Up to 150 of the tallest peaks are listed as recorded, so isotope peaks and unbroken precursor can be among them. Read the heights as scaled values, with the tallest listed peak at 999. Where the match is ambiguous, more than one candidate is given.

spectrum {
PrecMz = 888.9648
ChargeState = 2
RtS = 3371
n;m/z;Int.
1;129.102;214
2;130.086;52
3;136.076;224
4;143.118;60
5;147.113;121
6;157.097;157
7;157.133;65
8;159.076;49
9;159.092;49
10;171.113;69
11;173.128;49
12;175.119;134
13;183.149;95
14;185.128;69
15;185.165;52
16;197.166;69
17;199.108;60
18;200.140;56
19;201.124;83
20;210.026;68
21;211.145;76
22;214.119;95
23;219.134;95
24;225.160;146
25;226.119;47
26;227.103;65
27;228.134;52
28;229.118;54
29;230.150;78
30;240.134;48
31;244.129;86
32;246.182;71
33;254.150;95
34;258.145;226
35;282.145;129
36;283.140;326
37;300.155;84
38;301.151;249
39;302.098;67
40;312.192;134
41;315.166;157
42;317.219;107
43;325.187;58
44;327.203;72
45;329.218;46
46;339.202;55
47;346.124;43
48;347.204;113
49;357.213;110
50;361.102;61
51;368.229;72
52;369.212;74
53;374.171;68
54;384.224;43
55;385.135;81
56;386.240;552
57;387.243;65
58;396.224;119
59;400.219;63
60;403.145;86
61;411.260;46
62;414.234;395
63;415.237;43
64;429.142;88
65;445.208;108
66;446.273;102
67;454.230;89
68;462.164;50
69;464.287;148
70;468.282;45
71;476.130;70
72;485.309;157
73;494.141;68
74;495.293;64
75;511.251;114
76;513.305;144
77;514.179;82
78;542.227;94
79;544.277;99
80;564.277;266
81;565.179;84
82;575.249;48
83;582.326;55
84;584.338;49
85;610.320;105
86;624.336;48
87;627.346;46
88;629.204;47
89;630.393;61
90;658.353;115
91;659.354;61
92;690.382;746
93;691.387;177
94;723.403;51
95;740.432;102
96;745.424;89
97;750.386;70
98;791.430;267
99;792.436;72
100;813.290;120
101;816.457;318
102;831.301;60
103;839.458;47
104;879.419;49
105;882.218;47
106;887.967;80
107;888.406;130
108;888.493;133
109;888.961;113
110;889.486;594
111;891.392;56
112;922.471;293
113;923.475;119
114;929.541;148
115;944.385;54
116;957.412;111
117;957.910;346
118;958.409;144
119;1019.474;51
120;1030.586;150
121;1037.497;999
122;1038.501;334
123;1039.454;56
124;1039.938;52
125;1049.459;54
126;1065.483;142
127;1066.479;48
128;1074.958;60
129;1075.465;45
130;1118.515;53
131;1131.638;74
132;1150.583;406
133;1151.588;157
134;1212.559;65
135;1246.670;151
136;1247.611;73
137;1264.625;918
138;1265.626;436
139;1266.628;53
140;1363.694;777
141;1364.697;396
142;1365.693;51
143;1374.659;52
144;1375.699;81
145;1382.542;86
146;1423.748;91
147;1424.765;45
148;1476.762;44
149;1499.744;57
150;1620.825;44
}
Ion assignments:
147.113,y1 +K
246.182,y2 +V
317.219,y3 +A
464.287,y4 +F
690.382,y6 +PE
791.430,y7 +T
922.471,y8 +M
1037.497,y9 +D
1150.583,y10 +I
1264.625,y11 +N
1363.694,y12 +V
1620.825,y15 +SGI
157.097,b2 +GV
244.129,b3 +S
301.151,b4 +G
414.234,b5 +I
513.305,b6 +V
627.346,b7 +N
740.432,b8 +I
130.086,y1-17
446.273,y4-18
226.119,b3-18
283.140,b4-18
396.224,b5-18
495.293,b6-18
610.320,b7-17
723.403,b8-17
129.102,a2
386.240,a5
485.309,a6
888.961,p^2
143.118,internal-GI-28
171.113,internal-GI
199.108,internal-TP
200.140,internal-NI-28
201.124,internal-ID-28
214.119,internal-VN
227.103,internal-PE
228.134,internal-NI
229.118,internal-ID
240.134,internal-SGI-18
258.145,internal-SGI
327.203,internal-IVN
357.213,internal-VSGI
374.171,internal-PEF
384.224,internal-GIVN
445.208,internal-PEFA
544.277,internal-PEFAV
387.243,a5+i
415.237,b5+i
691.387,y6+i
792.436,y7+i
923.475,y8+i
1038.501,y9+i
1151.588,y10+i
1265.626,y11+i
1266.628,y11+2i
1364.697,y12+i
1365.693,y12+2i
First choice: GVSGIVNIDMTPEFAVK, firm
Mods: none; Elemental formula: C79H129N19O25S; Mass error: +1.3 ppm; Intensity explained: 57%; Bonds covered: 14 of 16; Protein match: Mannose-1-phosphate guanyltransferase (sll1496, P74589); Location: 389-405; Precursor neutral mass: 1775.915 Da

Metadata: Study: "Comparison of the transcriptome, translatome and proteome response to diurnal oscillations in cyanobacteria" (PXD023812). The analysed material came from Synechocystis sp. PCC 6803 substr. GT-I. The proteins were cleaved with trypsin. Instrument used: Q Exactive HF. Fragmentation used: HCD.